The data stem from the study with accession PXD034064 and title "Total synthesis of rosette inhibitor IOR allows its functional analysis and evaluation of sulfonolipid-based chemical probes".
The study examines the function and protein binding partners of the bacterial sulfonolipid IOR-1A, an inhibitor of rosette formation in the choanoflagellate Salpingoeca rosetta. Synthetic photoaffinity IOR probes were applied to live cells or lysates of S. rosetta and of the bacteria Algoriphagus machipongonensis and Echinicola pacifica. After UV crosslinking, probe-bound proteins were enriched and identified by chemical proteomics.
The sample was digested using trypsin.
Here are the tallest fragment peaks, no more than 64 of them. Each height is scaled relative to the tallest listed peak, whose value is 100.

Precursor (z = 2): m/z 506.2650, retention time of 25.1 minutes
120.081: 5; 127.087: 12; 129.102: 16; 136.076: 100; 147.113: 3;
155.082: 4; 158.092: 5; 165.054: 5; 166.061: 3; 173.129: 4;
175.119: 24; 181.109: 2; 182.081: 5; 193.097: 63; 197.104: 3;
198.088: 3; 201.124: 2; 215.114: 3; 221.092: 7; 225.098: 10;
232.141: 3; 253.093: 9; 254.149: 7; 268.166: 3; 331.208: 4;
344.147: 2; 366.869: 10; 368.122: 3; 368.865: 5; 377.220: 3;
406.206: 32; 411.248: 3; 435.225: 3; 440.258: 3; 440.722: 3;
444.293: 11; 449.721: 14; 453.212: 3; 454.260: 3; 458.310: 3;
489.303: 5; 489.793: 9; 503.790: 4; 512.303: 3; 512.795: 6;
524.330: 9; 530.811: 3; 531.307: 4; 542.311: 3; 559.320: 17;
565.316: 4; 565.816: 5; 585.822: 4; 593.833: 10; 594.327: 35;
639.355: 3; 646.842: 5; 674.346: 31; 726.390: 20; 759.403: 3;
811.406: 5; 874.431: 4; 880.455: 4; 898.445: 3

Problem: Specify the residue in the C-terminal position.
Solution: Arginine (R)

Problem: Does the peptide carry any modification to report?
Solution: None.

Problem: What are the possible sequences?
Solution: LSHDDLVGR
Conf.: high

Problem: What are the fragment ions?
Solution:
  158.092 y1-NH3
  173.129 a2
  175.119 y1
  201.124 b2
  215.114 y2-NH3
  232.141 y2
  331.208 y3
  344.147 internal-DDL
  368.122 internal-HDD
  406.206 y7(2+)
  440.722 y8-H2O(2+)
  444.293 y4
  449.721 y8(2+)
  453.212 b4
  559.320 y5
  674.346 y6
  811.406 y7
  898.445 y8

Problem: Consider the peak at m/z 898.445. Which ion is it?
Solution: m/z 898.445 is due to y8, that is, the last 8 residues (SHDDLVGR), charge 1+.

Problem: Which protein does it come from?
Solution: Glucose-6-phosphate 1-dehydrogenase (PTSG_02253, F2U1N2, Salpingoeca rosetta), residues 69 to 77.

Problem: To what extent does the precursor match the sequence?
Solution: The calculated m/z equals 506.2645; accordingly, the error equals +0.9 ppm.

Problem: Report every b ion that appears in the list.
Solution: b2 and b4.